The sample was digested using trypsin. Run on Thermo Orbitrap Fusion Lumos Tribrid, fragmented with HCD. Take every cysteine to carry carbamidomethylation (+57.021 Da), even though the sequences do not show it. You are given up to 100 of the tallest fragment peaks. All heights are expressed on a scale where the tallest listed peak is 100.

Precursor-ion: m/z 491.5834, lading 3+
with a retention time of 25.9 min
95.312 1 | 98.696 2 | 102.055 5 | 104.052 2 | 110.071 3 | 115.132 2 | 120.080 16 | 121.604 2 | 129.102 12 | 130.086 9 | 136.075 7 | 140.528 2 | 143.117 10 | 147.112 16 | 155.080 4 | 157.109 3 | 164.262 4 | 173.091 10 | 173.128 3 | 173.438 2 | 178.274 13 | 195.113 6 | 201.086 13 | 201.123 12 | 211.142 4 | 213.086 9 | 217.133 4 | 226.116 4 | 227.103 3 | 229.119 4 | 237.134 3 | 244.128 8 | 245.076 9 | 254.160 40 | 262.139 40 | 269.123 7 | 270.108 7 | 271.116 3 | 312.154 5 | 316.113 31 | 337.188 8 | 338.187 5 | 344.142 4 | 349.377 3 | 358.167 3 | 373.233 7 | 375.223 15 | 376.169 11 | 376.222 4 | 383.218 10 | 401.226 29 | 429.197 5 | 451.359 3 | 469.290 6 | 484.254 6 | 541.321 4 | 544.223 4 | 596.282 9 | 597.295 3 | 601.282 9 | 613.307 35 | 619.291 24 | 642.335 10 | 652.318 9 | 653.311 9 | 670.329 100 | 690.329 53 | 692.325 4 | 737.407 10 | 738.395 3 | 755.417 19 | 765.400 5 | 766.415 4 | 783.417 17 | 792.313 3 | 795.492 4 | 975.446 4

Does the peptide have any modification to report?
No, none to report.

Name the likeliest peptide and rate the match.
RPFPDGLAEDIDK [99%]

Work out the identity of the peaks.
102.055	E immonium
120.080	F immonium
129.102	y1-H2O
130.086	y1-NH3
147.112	y1
173.091	internal AE-CO
201.086	internal AE
201.123	internal DI-CO
213.086	internal PD
229.119	internal DI
237.134	b2-NH3
244.128	y2-H2O
245.076	internal ED
254.160	b2
262.139	y2
270.108	internal PDG
316.113	internal AED
344.142	internal DID
373.233	a3
375.223	y3
383.218	b3-H2O
401.226	b3
429.197	internal LAED
596.282	b5-NH3
597.295	b11-H2O 2+
601.282	y5-H2O
613.307	b5
619.291	y5
642.335	a6
652.318	b6-H2O
670.329	b6
690.329	y6
755.417	a7
765.400	b7-H2O
783.417	b7

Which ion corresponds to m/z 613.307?
The ion at m/z 613.307 is b5, corresponding to the first 5 residues (RPFPD), charge 1+.

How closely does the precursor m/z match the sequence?
The m/z should be 491.5842 in theory, so the error is -1.6 ppm.